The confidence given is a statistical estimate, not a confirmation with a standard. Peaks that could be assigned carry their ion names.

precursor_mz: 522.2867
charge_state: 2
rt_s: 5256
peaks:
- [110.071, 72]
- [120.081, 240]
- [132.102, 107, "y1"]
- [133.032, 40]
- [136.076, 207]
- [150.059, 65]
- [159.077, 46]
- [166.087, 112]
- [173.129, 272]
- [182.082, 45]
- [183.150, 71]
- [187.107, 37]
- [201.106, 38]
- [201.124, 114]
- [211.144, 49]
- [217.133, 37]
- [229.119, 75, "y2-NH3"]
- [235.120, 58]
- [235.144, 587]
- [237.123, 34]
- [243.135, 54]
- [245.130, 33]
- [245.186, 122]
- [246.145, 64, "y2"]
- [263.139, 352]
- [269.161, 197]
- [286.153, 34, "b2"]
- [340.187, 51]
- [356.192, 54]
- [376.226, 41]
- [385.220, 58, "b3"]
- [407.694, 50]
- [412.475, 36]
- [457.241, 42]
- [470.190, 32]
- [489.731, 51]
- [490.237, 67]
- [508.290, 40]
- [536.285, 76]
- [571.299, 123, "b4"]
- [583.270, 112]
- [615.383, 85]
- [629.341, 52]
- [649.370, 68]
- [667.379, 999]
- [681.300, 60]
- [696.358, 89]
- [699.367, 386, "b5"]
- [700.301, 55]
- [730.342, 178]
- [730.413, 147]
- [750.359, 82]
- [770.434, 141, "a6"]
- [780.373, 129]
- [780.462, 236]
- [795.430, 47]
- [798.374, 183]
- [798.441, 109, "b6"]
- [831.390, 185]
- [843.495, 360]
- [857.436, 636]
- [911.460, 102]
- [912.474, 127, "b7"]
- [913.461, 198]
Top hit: REVWQVNL
Estimated confidence: 90%
Modified residues: none; Chemical formula: C47H74N14O13; Error: +2.7 ppm; Share of listed intensity explained: 14%; Bond coverage: 6 of 7; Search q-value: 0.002; Protein match: Insulin receptor substrate 2 (IRS2, Q9Y4H2); Residues: 195-202; Residues the ladder does not order: R1-E2
Probable co-eluting peptide: VYLPLTSHI, 2+, precursor 521.80. Ions: 263.139 = b2, 269.161 = y2, 356.192 = y3, 376.226 = b3, 457.241 = y4, 667.379 = y6, 780.462 = y7

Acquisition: Taxonomy: Homo sapiens. The sample: material: primary tumor tissue (large intestine); clinical group: colorectal adenocarcinoma; extract: HLA class I peptides (W6/32 immunoprecipitation). No protease was used to prepare these peptides. Data were collected on Orbitrap Ascend.